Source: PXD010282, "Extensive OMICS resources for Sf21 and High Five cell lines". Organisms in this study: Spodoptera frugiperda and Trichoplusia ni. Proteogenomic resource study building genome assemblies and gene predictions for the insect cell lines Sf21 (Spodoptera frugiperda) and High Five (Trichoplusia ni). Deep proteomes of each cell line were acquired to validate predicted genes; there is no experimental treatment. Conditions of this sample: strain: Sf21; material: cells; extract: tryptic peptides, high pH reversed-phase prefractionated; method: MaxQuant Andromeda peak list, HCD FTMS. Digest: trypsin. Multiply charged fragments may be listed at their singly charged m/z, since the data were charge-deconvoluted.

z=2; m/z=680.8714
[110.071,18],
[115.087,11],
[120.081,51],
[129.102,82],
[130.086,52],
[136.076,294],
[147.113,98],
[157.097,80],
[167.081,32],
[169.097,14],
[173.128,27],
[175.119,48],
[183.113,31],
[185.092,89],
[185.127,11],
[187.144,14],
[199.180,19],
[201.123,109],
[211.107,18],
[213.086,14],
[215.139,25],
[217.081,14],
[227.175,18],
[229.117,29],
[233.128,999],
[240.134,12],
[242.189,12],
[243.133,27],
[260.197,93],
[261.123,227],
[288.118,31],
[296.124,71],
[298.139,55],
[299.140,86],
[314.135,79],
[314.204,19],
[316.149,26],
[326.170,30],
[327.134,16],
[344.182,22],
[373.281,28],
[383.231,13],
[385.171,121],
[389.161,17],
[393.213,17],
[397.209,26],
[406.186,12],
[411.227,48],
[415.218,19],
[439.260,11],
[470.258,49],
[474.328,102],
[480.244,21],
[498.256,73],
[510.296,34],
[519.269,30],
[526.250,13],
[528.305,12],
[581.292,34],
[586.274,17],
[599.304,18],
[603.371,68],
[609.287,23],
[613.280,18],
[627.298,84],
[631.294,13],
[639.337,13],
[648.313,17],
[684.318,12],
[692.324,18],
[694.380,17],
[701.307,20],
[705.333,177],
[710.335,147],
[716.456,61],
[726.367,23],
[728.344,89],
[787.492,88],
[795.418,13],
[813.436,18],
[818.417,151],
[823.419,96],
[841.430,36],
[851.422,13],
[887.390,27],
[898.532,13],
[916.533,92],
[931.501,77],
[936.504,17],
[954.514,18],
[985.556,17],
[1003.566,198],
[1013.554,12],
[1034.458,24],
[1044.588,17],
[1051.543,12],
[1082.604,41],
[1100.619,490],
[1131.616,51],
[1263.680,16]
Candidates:
1) PYPSEALETILK, near certain, 99%
Modified residues: none
Calculated mass: 1359.7286 Da
Matched intensity: 65%
Bond coverage: 11 of 11
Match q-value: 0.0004
Residues whose order the peaks leave open: none
Explained peaks: y1 at 147.11, y2 at 260.20, y3 at 373.28, y4 at 474.33, y5 at 603.37, y6 at 716.46, y7 at 787.49, y8 at 916.53, y9 at 1003.57, y10 at 1100.62, y11 at 1263.68, b2 at 261.12, y1-H2O at 129.10, y1-NH3 at 130.09, y8-H2O at 898.53, y9-H2O at 985.56, y10-H2O at 1082.60, a2 at 233.13, internal PS-CO at 157.10, internal PS-H2O at 167.08, internal PS at 185.09, internal AL at 185.13, internal TI-CO at 187.14, internal IL-CO at 199.18, internal TI at 215.14, internal SE at 217.08, internal IL at 227.18, internal LE at 243.13, internal SEA at 288.12, internal PSE-H2O at 296.12, internal PSE at 314.14, internal LET-H2O at 326.17, internal LET at 344.18, internal PSEA at 385.17, internal ALET at 415.22, internal PSEAL at 498.26, internal PSEALE at 627.30, immonium Y at 136.08